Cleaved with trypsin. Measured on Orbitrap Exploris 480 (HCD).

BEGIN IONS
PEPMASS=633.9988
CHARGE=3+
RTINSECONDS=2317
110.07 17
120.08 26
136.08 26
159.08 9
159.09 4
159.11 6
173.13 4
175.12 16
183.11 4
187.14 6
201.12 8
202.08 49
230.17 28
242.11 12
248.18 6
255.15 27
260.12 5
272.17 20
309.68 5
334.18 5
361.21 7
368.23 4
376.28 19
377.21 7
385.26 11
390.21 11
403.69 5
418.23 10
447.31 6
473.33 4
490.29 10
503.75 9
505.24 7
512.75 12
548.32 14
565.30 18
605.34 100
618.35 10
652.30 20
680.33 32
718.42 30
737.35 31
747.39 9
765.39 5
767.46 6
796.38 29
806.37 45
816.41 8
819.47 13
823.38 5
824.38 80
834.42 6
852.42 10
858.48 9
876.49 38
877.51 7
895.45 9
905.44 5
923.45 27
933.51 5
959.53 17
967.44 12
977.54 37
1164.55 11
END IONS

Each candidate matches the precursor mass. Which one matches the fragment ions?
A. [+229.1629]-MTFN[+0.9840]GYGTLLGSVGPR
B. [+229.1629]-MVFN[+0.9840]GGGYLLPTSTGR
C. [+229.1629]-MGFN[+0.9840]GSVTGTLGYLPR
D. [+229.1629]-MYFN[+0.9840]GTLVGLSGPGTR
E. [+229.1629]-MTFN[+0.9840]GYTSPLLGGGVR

The answer is C, [+229.1629]-MGFN[+0.9840]GSVTGTLGYLPR. Matched b and y ions per candidate: 3 for A, 2 for B, 16 for C, 2 for D and 2 for E.

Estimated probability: 99%
Peak assignments: 175.12: y1+ +R, 272.17: y2+ +P, 385.26: y3+ +L, 548.32: y4+ +Y, 605.34: y5+ +G, 718.42: y6+ +L, 819.47: y7+ +T, 876.49: y8+ +G, 977.54: y9+ +T, 361.21: b1+ +[+229.1629]-M, 418.23: b2+ +G, 565.30: b3+ +F, 680.33: b4+ +N[+0.9840], 737.35: b5+ +G, 824.38: b6+ +S, 923.45: b7+ +V, 255.15: y2-NH3+, 368.23: y3-NH3+, 858.48: y8-H2O+, 959.53: y9-H2O+, 806.37: b6-H2O+, 905.44: b7-H2O+, 1164.55: b10-H2O+, 796.38: a6+, 895.45: a7+, 159.08: TG internal, 173.13: VT-CO internal, 183.11: VT-H2O internal, 201.12: VT internal, 242.11: TGT-H2O internal, 260.12: TGT internal, 334.18: LGY internal, 120.08: F immonium, 136.08: Y immonium, 230.17: whole tag